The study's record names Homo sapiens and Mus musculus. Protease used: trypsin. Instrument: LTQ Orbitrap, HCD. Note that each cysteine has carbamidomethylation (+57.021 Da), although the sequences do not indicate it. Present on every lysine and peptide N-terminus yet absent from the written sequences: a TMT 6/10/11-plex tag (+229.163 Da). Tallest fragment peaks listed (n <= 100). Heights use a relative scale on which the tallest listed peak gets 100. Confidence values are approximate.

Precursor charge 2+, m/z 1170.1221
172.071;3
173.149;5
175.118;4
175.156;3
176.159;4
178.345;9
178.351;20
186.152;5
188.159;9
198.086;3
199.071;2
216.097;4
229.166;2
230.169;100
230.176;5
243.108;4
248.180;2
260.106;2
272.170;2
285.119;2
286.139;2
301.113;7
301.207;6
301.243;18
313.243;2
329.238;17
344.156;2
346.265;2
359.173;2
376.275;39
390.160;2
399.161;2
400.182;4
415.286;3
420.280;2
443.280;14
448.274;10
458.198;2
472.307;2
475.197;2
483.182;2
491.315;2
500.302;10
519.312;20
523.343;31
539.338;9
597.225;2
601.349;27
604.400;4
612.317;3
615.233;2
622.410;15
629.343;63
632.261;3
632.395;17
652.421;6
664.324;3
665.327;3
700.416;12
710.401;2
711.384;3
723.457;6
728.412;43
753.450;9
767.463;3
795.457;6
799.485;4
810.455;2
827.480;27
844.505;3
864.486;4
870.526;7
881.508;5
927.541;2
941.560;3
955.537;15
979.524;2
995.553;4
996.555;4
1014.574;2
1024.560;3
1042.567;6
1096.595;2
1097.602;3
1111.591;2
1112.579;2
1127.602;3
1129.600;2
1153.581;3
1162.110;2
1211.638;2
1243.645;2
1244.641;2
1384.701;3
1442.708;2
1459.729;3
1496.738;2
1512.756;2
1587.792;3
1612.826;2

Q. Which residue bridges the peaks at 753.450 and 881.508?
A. The gap comes to 128.058. The residue that fits is glutamine (Q), residue mass 128.059.

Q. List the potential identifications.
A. VNGEVVQSSNTNQMVFK (99%)

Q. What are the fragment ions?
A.
int. NG	172.071
int. QS-H2O	198.086
int. QS	216.097
whole tag	230.169
int. NQ	243.108
int. QM	260.106
int. GEV	286.139
int. NGE	301.113
a1	301.243
b1	329.238
int. TNQ	344.156
int. QMV	359.173
y1	376.275
int. SSNT	390.160
int. NGEV	400.182
a2	415.286
b2	443.280
int. NTNQ	458.198
a3	472.307
int. TNQM	475.197
b3	500.302
y2	523.343
a4	601.349
y3-H2O	604.400
b4-NH3	612.317
y3	622.410
b4	629.343
a5	700.416
b5-H2O	710.401
b5-NH3	711.384
b5	728.412
y4	753.450
a6	799.485
b6-NH3	810.455
b6	827.480
y5-NH3	864.486
y5	881.508
a7	927.541
b7	955.537
y6	995.553
y6 M+1	996.555
a8	1014.574
b8-H2O	1024.560
b8	1042.567
y7	1096.595
y7 M+1	1097.602
b9-H2O	1111.591
b9-NH3	1112.579
b9	1129.600
b10	1243.645
b10 M+1	1244.641
y10	1384.701
y11	1512.756

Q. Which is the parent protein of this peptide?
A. Oxaloacetate tautomerase FAHD2B, mitochondrial (FAHD2B, Q6P2I3, Homo sapiens), residues 239 to 255; the same sequence is also encoded elsewhere (other genes: 1).

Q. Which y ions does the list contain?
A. y1, y2, y3, y4, y5, y6, y7, y10 and y11.

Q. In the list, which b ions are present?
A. b1, b2, b3, b4, b5, b6, b7, b8, b9 and b10.